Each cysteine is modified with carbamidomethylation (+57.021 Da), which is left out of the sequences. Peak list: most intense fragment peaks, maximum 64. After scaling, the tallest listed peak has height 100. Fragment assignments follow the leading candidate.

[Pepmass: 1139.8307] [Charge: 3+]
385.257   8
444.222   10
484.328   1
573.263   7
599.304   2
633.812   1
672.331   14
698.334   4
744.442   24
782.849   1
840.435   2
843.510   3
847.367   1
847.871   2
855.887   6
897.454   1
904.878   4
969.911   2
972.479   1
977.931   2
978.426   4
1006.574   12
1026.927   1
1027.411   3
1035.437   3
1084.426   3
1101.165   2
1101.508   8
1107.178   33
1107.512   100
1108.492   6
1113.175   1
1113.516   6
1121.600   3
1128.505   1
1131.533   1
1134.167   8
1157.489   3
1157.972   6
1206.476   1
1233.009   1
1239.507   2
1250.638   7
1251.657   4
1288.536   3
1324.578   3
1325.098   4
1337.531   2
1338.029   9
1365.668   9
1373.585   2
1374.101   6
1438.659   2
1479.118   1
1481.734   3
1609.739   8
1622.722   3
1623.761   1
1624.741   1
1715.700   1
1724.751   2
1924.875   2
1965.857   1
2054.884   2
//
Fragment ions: y3 at 385.257; b4 at 444.222; y4 at 484.328; b5 at 573.263; b12^2+ at 599.304; b13-H3PO4^2+ at 633.812; b6 at 672.331; b14-H3PO4^2+ at 698.334; y6 at 744.442; b15^2+ at 782.849; b8 at 840.435; y7 at 843.510; b16^2+ at 847.367; b16^2+ isotope at 847.871; b17-H3PO4^2+ at 855.887; b9 at 897.454; b17^2+ at 904.878; b19-H3PO4^2+ at 977.931; b19-H3PO4^2+ isotope at 978.426; y8 at 1006.574; b19^2+ at 1026.927; b20-H3PO4^2+ at 1035.437; b20^2+ at 1084.426; parent-H3PO4^3+ at 1107.178; parent-H3PO4^3+ isotope at 1107.512; y9 at 1121.600; parent-NH3^3+ at 1134.167; b22-H3PO4^2+ at 1157.489; b22-H3PO4^2+ isotope at 1157.972; b22^2+ at 1206.476; y10 at 1250.638; y10 isotope at 1251.657; b24-H3PO4^2+ at 1288.536; y24-H3PO4^2+ at 1324.578; y24-H3PO4^2+ isotope at 1325.098; b24^2+ at 1337.531; y11 at 1365.668; y24^2+ at 1373.585; y26-H3PO4^2+ at 1438.659; y26-NH3^2+ at 1479.118; y13 at 1609.739; y29-H3PO4^2+ at 1624.741; y14 at 1724.751; y16 at 1924.875
Call: ARTDEVPAGGSRS(ph)EAEDEDDEDYVPYVPLR
Assignment confidence: leaning
Competing matches: ARTDEVPAGGS(ph)RSEAEDEDDEDYVPYVPLR (doubtful)
The peaks do not settle the modification site.
From protein: Probable ATP-dependent RNA helicase DDX41 (DDX41, Q9UJV9)
Organism: Homo sapiens

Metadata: The biological material was derived from Homo sapiens. The sample: material: cell lysate; treatment: mock infection; extract: anti-HA immunoprecipitation. The instrument in this experiment was Q Exactive.